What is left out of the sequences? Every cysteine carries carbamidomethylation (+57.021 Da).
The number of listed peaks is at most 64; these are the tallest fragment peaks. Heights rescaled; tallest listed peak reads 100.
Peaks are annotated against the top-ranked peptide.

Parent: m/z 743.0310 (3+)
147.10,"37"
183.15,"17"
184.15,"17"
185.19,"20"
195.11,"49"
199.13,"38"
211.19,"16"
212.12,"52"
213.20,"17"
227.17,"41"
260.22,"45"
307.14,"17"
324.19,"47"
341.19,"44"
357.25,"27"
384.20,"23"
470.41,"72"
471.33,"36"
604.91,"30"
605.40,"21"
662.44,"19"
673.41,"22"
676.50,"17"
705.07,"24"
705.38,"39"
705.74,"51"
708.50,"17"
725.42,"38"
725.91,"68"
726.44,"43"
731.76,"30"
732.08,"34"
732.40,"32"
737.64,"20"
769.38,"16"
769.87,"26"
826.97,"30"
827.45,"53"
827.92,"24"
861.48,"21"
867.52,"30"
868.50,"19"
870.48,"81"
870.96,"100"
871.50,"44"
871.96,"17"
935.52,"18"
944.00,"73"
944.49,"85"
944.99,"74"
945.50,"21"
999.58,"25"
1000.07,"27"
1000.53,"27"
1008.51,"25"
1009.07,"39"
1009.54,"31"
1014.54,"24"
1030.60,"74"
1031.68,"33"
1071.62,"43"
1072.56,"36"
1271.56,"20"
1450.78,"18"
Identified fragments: y(1) +K 147.10, y(2) +I 260.22, y(4) +PI 470.41, y(7) +SYF 867.52, y(8) +F 1014.54, y(9) +G 1071.62, y(10) 2+ +H 604.91, y(11) 2+ +D 662.44, y(13) 2+ +TI 769.87, y(14) 2+ +D 826.97, y(15) 2+ +S 870.48, y(16) 2+ +F 944.00, y(17) 2+ +E 1008.51, y(18) 3+ +P 705.38, b(2) +NP 212.12, b(3) +E 341.19, y(15)-H2O 2+ 861.48, y(17)-H2O 2+ 999.58, b(2)-NH3 195.11, b(3)-NH3 324.19, y(7) isotope 868.50, y(9) isotope 1072.56
Top hit: NPEFSDTIDHGFSYFPIIK (prob. 99%)
Chemical formula: C105H147N23O31; Monoisotopic mass: 2226.0633 Da; Mass error: +3.5 ppm; Cleavages seen: 14 of 18; Protein match: Uncharacterized protein (Nmar_1594, A9A612)

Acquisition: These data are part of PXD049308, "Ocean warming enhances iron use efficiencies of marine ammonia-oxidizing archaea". The sample material stems from Nitrosopumilus maritimus SCM1. The proteins underwent trypsin digestion. The instrument used was Orbitrap Fusion. MS2 resolution: low (0.5 m/z tolerance).